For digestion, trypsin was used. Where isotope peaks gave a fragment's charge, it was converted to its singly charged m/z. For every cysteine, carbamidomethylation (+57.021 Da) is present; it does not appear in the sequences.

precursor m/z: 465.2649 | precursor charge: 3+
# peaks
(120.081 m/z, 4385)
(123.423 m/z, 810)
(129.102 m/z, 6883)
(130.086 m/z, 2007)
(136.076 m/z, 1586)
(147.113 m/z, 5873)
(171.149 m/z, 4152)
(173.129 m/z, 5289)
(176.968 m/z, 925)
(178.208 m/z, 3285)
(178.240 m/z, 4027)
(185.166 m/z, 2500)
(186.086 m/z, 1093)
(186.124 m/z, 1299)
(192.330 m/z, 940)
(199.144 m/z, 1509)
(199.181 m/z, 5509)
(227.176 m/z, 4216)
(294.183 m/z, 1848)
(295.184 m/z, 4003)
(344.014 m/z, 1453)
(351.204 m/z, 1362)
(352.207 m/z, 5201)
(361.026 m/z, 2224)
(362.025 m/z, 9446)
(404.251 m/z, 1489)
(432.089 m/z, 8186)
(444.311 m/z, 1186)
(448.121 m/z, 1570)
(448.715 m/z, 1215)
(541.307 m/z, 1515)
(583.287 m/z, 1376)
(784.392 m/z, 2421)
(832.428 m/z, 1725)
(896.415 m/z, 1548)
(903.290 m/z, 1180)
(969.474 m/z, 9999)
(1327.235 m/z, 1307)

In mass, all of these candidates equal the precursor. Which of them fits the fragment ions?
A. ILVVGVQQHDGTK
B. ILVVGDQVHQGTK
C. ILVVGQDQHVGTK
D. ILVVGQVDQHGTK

C = ILVVGQDQHVGTK. Match counts for b and y ions: 3 for A, 3 for B, 6 for C and 4 for D.

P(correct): 99%
Peak annotations:
- 129.102: y1-H2O
- 130.086: y1-NH3
- 147.113: y1
- 199.181: a2
- 227.176: b2
- 404.251: y4
- 541.307: y5
- 784.392: y7
- 969.474: y9